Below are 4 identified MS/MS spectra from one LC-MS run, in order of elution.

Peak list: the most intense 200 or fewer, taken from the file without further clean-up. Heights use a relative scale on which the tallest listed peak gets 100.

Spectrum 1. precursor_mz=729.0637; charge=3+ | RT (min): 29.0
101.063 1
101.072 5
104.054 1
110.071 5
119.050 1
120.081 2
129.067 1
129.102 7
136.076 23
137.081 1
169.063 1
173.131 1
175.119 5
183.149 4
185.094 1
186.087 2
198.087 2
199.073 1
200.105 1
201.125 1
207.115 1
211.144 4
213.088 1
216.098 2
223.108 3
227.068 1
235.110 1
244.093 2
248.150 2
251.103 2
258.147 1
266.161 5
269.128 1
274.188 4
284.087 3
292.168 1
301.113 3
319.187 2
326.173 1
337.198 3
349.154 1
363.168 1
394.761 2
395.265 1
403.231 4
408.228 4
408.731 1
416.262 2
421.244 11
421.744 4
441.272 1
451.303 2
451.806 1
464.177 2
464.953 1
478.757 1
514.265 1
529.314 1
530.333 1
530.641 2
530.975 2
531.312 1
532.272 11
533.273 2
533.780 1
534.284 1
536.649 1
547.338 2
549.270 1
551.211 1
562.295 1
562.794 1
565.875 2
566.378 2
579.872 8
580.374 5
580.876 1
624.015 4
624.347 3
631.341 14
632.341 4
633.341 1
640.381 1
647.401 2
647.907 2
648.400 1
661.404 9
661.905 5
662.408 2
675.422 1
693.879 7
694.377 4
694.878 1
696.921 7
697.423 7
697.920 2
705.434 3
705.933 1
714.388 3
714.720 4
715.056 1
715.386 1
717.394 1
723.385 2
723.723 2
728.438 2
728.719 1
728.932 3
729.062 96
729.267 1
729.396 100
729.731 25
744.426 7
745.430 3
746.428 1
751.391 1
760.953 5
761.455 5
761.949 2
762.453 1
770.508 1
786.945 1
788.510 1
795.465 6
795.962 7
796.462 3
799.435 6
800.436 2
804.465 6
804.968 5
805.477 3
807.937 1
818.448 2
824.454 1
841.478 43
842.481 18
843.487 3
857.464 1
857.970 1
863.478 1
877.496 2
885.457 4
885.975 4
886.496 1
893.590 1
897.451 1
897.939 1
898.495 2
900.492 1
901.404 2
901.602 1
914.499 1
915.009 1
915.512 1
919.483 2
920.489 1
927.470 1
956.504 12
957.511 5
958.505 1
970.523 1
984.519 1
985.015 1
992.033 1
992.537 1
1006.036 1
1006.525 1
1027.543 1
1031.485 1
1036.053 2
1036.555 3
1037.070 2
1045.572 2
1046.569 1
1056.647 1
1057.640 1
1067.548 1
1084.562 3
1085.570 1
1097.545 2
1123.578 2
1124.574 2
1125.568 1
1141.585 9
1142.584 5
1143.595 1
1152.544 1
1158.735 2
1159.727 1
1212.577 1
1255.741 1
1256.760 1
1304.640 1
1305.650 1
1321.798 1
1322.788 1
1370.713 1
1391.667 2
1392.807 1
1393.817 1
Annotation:
y1	175.119
y3	416.262
y6²⁺	408.228
y11²⁺	693.879
y12²⁺	751.391
y13²⁺	807.937
y14²⁺	857.464
y15³⁺	624.015
b2	201.125
b7	799.435
b8	898.495
b9	1045.572
b12	1370.713
b15²⁺	885.457
b17²⁺	1006.036
y4-NH3	514.265
y7-NH3	927.470
y9-NH3	1123.578
y9-NH3²⁺	562.295
y16-NH3²⁺	984.519
b9-H2O	1027.543
a2	173.131
p-NH3³⁺	723.385
p³⁺	729.062
imm. Q	101.072
imm. F	120.081
y6²⁺ 13C	408.731
y9-NH3²⁺ 13C	562.794
y15³⁺ 13C	624.347
y11²⁺ 13C	694.377
y11²⁺ 13C2	694.878
p-NH3³⁺ 13C	723.723
p³⁺ 13C	729.396
p³⁺ 13C2	729.731
b7 13C	800.436
y14²⁺ 13C	857.970
y16-NH3²⁺ 13C	985.015
b9 13C	1046.569
y9-NH3 13C	1124.574
y9-NH3 13C2	1125.568
Rank 1: TVDRVLDVFPVEQRDQIR
Assignment confidence: 90%
Precursor mass error: +1.9 ppm
Explained intensity: 39%
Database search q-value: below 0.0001
Protein: Twitching motility protein (Amuc_0165, B2ULW5)
Residues the ladder does not order: T1-V2, P10-E12, Q13-D15, Q16-I17
Further peaks fit a co-eluting peptide: HKAPIKLITGVYAQSYGQDPLVEEVR/4 at m/z 728.65, with b2 266.161, y2 274.188, b3 337.198, y3 403.231, y4 532.272, b5 547.338, y5 631.341, y6 744.426, b7 788.510, y7 841.478, b8 901.602, y8 956.504, y9 1084.562, y10 1141.585, b11 1158.735, y11 1304.640, b12 1321.798

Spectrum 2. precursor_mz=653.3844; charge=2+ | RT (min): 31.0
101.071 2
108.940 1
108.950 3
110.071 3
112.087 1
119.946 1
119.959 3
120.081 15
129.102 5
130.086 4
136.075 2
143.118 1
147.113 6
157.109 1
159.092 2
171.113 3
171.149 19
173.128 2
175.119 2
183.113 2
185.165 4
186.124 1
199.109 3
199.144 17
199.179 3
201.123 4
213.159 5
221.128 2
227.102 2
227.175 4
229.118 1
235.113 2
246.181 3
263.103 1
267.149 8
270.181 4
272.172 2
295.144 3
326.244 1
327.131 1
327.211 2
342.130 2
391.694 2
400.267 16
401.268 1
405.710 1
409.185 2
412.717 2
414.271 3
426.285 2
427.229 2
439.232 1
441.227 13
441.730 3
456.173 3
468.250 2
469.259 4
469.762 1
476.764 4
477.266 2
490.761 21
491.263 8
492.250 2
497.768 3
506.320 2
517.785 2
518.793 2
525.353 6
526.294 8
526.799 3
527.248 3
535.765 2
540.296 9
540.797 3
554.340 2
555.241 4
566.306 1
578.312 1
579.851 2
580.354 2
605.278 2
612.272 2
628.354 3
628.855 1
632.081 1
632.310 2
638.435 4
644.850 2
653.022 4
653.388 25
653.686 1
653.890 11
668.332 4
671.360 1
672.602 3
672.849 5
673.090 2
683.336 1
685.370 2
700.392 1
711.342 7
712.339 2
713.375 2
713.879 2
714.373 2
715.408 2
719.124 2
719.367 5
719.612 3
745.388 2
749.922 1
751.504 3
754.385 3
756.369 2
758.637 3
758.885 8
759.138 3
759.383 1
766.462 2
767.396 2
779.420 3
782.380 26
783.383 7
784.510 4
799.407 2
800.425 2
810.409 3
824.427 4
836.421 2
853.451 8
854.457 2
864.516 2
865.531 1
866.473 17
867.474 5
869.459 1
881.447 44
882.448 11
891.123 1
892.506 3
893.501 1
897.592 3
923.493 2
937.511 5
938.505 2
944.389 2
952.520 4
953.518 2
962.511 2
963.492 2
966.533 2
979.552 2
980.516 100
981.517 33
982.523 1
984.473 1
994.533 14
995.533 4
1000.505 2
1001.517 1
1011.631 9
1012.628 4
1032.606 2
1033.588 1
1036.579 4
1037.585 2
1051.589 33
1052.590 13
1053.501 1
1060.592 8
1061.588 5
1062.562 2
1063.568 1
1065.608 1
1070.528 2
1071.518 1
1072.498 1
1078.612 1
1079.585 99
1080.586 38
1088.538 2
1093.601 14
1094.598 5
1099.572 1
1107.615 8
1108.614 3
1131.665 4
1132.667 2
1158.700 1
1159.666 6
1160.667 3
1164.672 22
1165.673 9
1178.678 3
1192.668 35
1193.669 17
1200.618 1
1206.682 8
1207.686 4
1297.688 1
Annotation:
y1	147.113
y2	246.181
y4	414.271
y7	784.510
y8	897.592
y9	1011.631
y9²⁺	506.320
y10	1158.700
y10²⁺	579.851
b2	295.144
b3	409.185
b6	779.420
b7	892.506
b9	1060.592
b10	1159.666
y1-H2O	129.102
y1-NH3	130.086
a2	267.149
a9	1032.606
a10	1131.665
p²⁺	653.388
imm. R-NH3	112.087
imm. F	120.081
y10²⁺ 13C	580.354
p²⁺ 13C	653.890
y9 13C	1012.628
b9 13C	1061.588
a10 13C	1132.667
b10 13C	1160.667
Rank 1: FFNLTRLPAVK
Assignment confidence: 90%
Precursor mass error: -4.8 ppm
Explained intensity: 13%
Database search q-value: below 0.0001
Protein: Uncharacterized protein (Amuc_0520, B2UNY8)
Residues the ladder does not order: T5-R6, P8-A9

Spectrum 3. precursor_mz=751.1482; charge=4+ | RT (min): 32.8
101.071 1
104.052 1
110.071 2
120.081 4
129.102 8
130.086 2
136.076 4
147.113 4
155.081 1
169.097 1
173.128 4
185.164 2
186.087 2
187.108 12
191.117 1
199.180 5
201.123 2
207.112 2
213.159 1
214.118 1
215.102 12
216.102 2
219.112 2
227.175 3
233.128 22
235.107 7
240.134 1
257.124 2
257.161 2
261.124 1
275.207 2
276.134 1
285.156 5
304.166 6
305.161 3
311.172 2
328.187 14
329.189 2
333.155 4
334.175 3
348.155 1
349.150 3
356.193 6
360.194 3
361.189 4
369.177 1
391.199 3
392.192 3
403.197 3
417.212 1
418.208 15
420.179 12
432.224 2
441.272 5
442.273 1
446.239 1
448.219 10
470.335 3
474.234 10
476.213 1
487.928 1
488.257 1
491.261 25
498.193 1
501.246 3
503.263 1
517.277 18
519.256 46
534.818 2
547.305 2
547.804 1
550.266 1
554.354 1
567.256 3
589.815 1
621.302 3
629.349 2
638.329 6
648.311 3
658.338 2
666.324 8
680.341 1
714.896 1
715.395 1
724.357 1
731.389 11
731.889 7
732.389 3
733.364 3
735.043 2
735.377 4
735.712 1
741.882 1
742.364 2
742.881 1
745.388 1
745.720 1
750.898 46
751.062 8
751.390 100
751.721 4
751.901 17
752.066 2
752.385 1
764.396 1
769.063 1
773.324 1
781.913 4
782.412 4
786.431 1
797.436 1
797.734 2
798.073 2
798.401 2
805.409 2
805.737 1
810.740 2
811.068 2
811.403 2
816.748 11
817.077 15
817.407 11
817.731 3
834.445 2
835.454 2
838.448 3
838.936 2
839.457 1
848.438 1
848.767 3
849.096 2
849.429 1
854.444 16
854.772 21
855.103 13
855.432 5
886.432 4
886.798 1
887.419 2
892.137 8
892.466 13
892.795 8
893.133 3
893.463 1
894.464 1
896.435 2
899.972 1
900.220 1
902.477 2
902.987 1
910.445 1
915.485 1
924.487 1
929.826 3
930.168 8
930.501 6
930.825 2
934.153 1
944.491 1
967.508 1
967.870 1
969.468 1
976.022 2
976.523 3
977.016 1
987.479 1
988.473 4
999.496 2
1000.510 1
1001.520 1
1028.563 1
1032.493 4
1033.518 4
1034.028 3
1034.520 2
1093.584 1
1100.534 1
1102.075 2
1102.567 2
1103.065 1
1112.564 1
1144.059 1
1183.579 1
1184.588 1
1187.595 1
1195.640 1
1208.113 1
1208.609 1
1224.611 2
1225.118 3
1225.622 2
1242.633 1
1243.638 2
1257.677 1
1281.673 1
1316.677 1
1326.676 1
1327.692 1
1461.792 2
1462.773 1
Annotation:
y1	147.113
y2	275.207
y8	1093.584
y8²⁺	547.305
y12	1461.792
y12²⁺	731.389
y12³⁺	487.928
y13²⁺	781.913
y14²⁺	838.448
y15²⁺	902.477
y16²⁺	976.022
y17²⁺	1033.518
y18²⁺	1102.075
y18³⁺	735.043
y20³⁺	797.734
y21²⁺	1224.611
y21³⁺	816.748
y22³⁺	854.444
y23³⁺	892.137
y24³⁺	929.826
b2	215.102
b3	328.187
b4	441.272
b5	554.354
b12	1326.676
y1-H2O	129.102
y1-NH3	130.086
y16-NH3²⁺	967.508
y19-NH3²⁺	1144.059
y20-NH3²⁺	1187.595
b10-H2O²⁺	517.277
b16-H2O²⁺	838.936
a2	187.108
PGVD internal	369.177
imm. Q	101.071
imm. H	110.071
imm. F	120.081
imm. Y	136.076
b3 13C	329.189
b4 13C	442.273
y8²⁺ 13C	547.804
y12²⁺ 13C	731.889
y12²⁺ 13C2	732.389
y18³⁺ 13C	735.377
y18³⁺ 13C2	735.712
y13²⁺ 13C	782.412
y20³⁺ 13C	798.073
y20³⁺ 13C2	798.401
y21³⁺ 13C	817.077
y21³⁺ 13C2	817.407
y22³⁺ 13C	854.772
y22³⁺ 13C2	855.103
y22³⁺ 13C3	855.432
y23³⁺ 13C	892.466
y23³⁺ 13C2	892.795
y23³⁺ 13C3	893.133
y15²⁺ 13C	902.987
y24³⁺ 13C	930.168
y24³⁺ 13C2	930.501
y16²⁺ 13C	976.523
y17²⁺ 13C	1034.028
y18²⁺ 13C	1102.567
y18²⁺ 13C2	1103.065
y21²⁺ 13C	1225.118
y21²⁺ 13C2	1225.622
Rank 1: DVIIIGSTHDFQITPGVDYLREQEKK
Assignment confidence: 99%
Precursor mass error: +2.7 ppm
Explained intensity: 36%
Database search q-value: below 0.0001
Protein: 3-dehydroquinate dehydratase (Amuc_1495, B2UL44)
Residues the ladder does not order: D1-V2, S7-T8, P15-D18, Y19-E24

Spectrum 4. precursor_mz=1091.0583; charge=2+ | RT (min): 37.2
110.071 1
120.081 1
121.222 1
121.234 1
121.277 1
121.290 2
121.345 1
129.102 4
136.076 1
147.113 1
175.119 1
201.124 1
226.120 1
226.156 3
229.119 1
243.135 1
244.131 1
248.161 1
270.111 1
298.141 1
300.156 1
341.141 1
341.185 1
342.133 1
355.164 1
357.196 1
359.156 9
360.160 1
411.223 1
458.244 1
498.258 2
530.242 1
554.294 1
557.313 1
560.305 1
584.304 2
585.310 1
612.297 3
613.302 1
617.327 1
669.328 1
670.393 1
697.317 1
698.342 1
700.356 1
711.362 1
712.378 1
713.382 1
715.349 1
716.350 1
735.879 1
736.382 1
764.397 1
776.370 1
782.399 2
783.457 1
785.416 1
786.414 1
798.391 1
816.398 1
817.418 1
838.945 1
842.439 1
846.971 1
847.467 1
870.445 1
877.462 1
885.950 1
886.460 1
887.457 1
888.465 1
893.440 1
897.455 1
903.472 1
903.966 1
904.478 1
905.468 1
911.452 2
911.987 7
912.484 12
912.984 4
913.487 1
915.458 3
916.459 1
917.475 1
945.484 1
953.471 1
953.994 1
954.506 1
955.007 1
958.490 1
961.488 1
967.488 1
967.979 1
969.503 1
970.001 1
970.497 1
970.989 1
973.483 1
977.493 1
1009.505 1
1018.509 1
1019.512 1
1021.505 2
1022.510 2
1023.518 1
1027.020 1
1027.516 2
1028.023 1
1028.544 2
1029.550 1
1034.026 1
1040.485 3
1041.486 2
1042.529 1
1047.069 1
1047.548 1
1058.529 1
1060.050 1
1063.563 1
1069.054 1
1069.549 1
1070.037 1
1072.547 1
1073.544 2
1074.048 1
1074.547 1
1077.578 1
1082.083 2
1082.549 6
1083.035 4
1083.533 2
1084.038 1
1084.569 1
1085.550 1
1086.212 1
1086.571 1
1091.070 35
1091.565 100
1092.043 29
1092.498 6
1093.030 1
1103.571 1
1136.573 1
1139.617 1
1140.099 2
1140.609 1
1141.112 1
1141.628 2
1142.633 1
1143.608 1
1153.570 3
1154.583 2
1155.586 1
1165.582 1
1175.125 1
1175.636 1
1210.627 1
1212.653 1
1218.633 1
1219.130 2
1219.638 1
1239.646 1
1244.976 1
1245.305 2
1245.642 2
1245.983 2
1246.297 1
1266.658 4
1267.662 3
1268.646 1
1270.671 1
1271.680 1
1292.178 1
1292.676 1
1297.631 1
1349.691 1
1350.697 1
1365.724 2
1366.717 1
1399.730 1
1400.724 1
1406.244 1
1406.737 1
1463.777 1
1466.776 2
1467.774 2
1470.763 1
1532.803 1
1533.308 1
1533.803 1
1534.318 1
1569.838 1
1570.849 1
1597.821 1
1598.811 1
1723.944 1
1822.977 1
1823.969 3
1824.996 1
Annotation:
y1	147.113
y2	248.161
y3	411.223
y4	498.258
y5	612.297
y6	711.362
y7	782.399
y8	911.452
y9	1040.485
y10	1153.570
y11	1266.658
y12	1365.724
y13	1466.776
y14	1597.821
y16	1822.977
y16²⁺	911.987
y17²⁺	969.503
y18²⁺	1027.020
b2	244.131
b3	359.156
b5	584.304
b6	715.349
b7	816.398
b8	915.458
b9	1028.544
b10	1141.628
b11	1270.671
b12	1399.730
b12²⁺	700.356
b13	1470.763
b13²⁺	735.879
b14	1569.838
b14²⁺	785.416
b15²⁺	842.439
b16²⁺	885.950
b17²⁺	967.488
y1-H2O	129.102
y7-H2O	764.397
y8-H2O	893.440
y16-NH3²⁺	903.472
y18-NH3²⁺	1018.509
b2-H2O	226.120
b3-H2O	341.141
b3-NH3	342.133
b7-H2O	798.391
b8-H2O	897.455
b17-H2O²⁺	958.490
b18-NH3²⁺	1009.505
p-NH3²⁺	1082.549
TV internal	201.124
PK internal	226.156
LE internal	243.135
EAV internal	300.156
PKM internal	357.196
PKMT internal	458.244
PKMTV internal	557.313
PKMTVL internal	670.393
imm. Y	136.076
b3 13C	360.160
b5 13C	585.310
y5 13C	613.302
b6 13C	716.350
b13²⁺ 13C	736.382
y16-NH3²⁺ 13C	903.966
y16²⁺ 13C	912.484
y16²⁺ 13C2	912.984
y16²⁺ 13C3	913.487
b8 13C	916.459
y17²⁺ 13C	970.001
y17²⁺ 13C2	970.497
y18²⁺ 13C	1027.516
y18²⁺ 13C2	1028.023
b9 13C	1029.550
y9 13C	1041.486
b10 13C	1142.633
y10 13C	1154.583
y10 13C2	1155.586
y11 13C	1267.662
b11 13C	1271.680
y12 13C	1366.717
b12 13C	1400.724
y13 13C	1467.774
b14 13C	1570.849
y14 13C	1598.811
y16 13C	1823.969
Rank 1: KDDPKMTVLLEEAVNSYTK
Assignment confidence: 99%
Precursor mass error: -0.7 ppm
Explained intensity: 34%
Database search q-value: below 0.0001
Protein: Tetratricopeptide TPR_2 repeat protein (Amuc_0544, B2UP12)
Residues the ladder does not order: P4-K5

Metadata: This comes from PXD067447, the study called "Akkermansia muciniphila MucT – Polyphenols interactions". The sample under study is from Akkermansia muciniphila ATCC BAA-835. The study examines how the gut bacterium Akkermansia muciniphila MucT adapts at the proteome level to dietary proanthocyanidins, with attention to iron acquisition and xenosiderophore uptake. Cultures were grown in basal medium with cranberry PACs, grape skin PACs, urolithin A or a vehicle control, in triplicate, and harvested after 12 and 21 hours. Digestion enzyme: trypsin. The mass spectrometer used was Orbitrap Exploris 480, with HCD as the fragmentation method.